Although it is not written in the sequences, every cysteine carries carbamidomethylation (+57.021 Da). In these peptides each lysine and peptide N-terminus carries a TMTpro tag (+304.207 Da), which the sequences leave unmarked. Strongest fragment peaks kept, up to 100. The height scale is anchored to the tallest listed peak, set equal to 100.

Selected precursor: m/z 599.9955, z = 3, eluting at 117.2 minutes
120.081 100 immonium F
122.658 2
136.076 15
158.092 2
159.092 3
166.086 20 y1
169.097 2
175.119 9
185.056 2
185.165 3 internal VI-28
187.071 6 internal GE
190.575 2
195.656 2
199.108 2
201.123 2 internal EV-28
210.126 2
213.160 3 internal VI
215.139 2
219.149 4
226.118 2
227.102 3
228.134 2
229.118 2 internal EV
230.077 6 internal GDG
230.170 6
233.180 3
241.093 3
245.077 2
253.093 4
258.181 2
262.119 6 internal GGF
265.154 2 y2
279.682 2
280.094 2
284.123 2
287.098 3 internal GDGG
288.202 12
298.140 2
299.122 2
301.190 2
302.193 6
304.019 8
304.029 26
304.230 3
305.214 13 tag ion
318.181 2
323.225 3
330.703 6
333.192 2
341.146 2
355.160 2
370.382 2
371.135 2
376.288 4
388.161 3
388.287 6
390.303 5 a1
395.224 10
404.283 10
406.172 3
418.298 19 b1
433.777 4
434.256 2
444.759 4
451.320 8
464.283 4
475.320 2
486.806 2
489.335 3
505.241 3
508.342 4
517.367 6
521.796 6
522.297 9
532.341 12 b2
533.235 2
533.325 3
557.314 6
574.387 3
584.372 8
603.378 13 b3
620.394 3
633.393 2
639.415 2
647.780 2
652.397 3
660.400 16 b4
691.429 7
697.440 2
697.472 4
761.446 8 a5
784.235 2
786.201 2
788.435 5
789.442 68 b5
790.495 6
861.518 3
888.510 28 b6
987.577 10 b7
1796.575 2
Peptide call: LNAGEVVIGDGGFVF (near certain)
Formula: C77[13C]7H129N17[15N]2O24; Calculated monoisotopic mass: 1796.9633 Da; Bond coverage: 9 of 14; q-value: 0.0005; Precursor neutral mass: 1796.965 Da

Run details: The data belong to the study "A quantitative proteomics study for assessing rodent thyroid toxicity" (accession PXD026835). The sample material stems from Rattus norvegicus. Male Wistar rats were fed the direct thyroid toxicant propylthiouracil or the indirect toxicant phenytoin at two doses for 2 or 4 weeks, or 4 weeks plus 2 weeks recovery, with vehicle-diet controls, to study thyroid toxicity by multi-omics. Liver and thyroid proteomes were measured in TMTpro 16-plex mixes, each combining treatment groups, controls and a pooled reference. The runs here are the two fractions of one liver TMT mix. Conditions of this sample: strain: Wistar (RjHan:WI), male; material: liver; fraction: 2. Digest: trypsin. These are HCD spectra acquired on Q Exactive HF.